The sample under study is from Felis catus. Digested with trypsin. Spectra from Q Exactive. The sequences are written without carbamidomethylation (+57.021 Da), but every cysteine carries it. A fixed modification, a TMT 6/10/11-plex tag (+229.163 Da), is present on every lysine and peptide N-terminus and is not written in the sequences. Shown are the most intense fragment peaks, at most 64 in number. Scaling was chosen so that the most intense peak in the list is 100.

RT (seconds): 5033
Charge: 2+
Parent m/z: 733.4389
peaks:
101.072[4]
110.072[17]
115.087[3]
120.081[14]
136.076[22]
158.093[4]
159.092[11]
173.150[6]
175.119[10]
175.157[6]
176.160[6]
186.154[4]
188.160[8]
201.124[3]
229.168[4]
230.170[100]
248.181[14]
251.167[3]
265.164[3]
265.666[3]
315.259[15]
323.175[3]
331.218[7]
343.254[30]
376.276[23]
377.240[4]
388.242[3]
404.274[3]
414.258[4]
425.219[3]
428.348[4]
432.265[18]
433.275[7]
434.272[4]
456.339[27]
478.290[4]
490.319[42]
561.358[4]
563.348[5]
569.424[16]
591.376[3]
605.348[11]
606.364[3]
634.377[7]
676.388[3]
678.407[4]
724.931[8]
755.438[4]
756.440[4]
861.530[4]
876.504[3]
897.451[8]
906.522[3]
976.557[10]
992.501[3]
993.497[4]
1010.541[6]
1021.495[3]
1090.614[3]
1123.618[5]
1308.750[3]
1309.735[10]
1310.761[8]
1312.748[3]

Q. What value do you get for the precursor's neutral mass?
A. 1464.863 Da [(m/z − 1.00728) × 2].

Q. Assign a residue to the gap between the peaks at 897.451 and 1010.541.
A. They sit 113.090 apart, and that matches leucine or isoleucine (L/I) (residue mass 113.084).

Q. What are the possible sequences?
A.
  LLIYEN[+0.9840]NK 0.99

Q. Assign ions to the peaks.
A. 136.076 Imm-Y; 230.170 tag ion; 315.259 a1; 343.254 b1; 376.276 y1; 428.348 a2; 456.339 b2; 490.319 y2; 569.424 b3; 605.348 y3; 724.931 prec-NH3++; 861.530 b5; 897.451 y5; 976.557 b6; 1010.541 y6; 1123.618 y7

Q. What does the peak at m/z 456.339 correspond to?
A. At m/z 456.339: b2, corresponding to the first 2 residues (LL), charge 1+.

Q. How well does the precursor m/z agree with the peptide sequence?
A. Calc. m/z 733.4370, error +2.6 ppm.